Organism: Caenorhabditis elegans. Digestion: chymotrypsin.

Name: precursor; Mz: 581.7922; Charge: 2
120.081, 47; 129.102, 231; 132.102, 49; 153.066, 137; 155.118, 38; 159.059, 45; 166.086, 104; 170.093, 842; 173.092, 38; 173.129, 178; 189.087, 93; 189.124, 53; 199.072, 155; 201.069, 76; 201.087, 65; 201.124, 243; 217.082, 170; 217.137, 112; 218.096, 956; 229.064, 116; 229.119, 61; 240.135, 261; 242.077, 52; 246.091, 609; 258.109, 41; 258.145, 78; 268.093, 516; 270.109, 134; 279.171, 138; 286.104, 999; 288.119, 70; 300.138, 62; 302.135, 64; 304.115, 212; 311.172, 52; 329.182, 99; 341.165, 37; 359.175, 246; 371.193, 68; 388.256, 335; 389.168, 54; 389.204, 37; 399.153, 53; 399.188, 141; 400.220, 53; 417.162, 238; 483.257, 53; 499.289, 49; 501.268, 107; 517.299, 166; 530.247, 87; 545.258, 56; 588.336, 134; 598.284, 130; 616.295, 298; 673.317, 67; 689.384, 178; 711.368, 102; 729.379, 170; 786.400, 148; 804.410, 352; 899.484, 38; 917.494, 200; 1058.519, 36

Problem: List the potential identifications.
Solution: NMIDTAEKAGL, probability 0.99

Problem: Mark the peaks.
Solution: {"y1+": 132.10, "y2+": 189.12, "a2+": 218.10, "b2-NH3+": 229.06, "b2+": 246.09, "internal DTA-H2O": 270.11, "internal DTA": 288.12, "internal TAE": 302.14, "internal AEK-H2O": 311.17, "internal AEK": 329.18, "b3-H2O+": 341.17, "b3+": 359.18, "y4+": 388.26, "internal AEKA": 400.22, "internal DTAE": 417.16, "y5-H2O+": 499.29, "y5+": 517.30, "y6+": 588.34, "y7+": 689.38, "y8-H2O+": 786.40, "y8+": 804.41, "y9-H2O+": 899.48, "y9+": 917.49}

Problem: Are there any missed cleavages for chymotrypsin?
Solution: Missed sites: 0.

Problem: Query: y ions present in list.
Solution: y1, y2, y4, y5, y6, y7, y8 and y9.

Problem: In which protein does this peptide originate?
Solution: Bifunctional L-3-cyanoalanine synthase/cysteine synthase (cysl-2, O45679), residues 53 to 63.

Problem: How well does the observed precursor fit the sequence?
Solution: The mass error is -0.1 ppm, as the calculated m/z is 581.7923.